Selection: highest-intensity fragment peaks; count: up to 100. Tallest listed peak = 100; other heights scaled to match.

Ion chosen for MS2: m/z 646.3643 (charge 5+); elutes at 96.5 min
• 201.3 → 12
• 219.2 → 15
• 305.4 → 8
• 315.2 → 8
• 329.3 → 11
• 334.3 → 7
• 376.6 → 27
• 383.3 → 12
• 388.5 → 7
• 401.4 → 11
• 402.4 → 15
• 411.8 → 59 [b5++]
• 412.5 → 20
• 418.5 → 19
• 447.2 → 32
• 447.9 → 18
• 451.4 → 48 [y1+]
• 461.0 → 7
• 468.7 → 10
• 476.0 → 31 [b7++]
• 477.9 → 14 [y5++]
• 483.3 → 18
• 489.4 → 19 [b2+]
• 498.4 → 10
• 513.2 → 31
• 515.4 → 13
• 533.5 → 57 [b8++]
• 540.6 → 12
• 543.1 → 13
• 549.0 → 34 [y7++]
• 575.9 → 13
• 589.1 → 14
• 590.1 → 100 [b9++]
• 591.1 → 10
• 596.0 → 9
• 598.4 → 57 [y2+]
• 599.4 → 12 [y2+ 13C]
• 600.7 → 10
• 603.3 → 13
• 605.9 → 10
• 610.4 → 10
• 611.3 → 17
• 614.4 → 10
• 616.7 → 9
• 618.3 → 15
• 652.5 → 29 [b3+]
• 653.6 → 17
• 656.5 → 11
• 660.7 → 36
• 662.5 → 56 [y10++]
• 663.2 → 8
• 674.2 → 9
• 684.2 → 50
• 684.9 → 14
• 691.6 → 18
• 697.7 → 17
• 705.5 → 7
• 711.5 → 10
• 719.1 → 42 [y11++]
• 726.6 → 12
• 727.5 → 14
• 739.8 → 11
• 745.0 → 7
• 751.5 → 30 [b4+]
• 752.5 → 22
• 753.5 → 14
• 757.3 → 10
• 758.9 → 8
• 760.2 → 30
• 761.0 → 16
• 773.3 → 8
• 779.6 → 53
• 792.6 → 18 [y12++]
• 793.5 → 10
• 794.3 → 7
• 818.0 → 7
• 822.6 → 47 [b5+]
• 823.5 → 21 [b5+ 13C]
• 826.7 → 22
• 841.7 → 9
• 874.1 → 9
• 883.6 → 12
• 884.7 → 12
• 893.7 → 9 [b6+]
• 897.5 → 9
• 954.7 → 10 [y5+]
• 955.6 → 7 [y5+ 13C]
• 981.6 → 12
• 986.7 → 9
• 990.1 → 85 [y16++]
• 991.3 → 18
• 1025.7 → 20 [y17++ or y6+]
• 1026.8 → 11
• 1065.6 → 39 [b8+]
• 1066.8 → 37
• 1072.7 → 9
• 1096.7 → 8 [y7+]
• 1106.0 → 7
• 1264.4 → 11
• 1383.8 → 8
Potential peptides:
1. (itraq8)-LAYVAAGDLAPINAFIGGLAAQEVM(ox)K(itraq8) (confidence 99%)
Formula: C133[13C]14H239N35[15N]2O41S
Calculated mass: 3226.7885 Da
Mass error: -1.1 ppm
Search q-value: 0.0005
From protein: Ubiquitin-like modifier-activating enzyme 1 (Uba1, Q5U300)
Position in protein: 386-411
Measured neutral mass: 3226.785 Da

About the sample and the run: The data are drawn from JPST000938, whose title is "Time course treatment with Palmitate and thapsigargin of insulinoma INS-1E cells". Sample source (organism): Rattus rattus. Protease: trypsin. Measured on LTQ Orbitrap Velos (CID). MS2 resolution: low (0.5 m/z tolerance).